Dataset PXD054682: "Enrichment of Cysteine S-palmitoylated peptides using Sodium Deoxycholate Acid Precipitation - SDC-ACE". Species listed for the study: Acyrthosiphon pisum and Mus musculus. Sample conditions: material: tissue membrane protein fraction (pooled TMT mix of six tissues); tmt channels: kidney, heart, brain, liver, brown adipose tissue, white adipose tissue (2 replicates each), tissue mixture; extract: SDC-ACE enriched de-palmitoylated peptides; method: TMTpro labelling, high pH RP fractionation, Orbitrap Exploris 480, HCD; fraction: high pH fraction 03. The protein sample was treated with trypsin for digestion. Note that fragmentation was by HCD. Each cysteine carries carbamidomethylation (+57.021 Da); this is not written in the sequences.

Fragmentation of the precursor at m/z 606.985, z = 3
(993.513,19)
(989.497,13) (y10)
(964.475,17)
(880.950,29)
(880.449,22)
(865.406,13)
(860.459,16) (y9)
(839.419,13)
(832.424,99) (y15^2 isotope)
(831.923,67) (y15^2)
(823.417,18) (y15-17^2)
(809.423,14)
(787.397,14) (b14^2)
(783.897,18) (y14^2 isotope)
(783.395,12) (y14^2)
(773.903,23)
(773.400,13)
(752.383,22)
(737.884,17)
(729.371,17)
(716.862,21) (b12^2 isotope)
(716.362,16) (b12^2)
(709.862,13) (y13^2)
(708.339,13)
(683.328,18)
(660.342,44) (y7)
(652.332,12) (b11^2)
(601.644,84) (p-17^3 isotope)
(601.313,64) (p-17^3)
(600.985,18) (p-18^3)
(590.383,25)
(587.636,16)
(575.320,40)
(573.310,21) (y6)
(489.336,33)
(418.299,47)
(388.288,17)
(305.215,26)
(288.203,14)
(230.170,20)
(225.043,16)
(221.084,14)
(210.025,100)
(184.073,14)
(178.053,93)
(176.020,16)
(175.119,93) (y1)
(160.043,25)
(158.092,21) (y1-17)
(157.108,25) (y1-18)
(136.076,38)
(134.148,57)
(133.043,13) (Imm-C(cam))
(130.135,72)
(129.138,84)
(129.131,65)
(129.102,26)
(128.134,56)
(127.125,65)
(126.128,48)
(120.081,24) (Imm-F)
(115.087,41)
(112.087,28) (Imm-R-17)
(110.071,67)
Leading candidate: RPFLCRESLSGQAAAR, probability 99%
Modifications: only the fixed ones; Formula: C76H127N27O23S; Intensity explained: 35%; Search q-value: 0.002; Taxon: Mus musculus; Measured neutral mass: 1817.933 Da; Order not fixed by the main ion series: L4-R6, S8-L9